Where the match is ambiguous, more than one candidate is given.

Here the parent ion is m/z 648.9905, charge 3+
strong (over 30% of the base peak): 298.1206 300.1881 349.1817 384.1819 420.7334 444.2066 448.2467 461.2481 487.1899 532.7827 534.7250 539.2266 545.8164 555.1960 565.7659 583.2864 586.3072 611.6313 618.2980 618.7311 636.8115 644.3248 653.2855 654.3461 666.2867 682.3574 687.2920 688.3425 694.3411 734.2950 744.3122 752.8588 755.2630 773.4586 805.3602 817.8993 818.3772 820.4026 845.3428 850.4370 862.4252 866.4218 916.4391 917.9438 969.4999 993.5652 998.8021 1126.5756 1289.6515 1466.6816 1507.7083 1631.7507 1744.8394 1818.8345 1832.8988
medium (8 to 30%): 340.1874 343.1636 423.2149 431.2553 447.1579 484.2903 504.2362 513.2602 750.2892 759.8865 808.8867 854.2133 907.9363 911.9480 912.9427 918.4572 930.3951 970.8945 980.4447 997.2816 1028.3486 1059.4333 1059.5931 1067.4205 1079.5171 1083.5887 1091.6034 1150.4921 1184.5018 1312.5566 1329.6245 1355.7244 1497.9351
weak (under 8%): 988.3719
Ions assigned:
ion	m/z
y5	687.2920
y13++	818.3772
b14++	820.4026
y15-NH3++	907.9363
y15++	916.4391
y7	930.3951
y8	1067.4205
y12	1507.7083
Top hit: IPVQDIIVHQDFSM[Oxidation]MR (low, 55%); else IPVQDIIVHQDFSMM[Oxidation]R (very low, 35%)
These differ only in where the modification sits.
From protein: Serine protease 44 (Prss44, Q402U7); Protein positions: 177-192; Species: Mus musculus

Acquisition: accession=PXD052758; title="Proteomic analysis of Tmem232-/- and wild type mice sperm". The sample under study is from Mus musculus. Conditions of this sample: material: sperm from caudal epididymis; time: 8 weeks old; multiplexed genotypes: Tmem232 knockout and wild type. Digestion: trypsin. Mass spectrometer used: timsTOF Pro. Processing: isotope clusters collapsed and converted to charge 1; other peaks left as measured.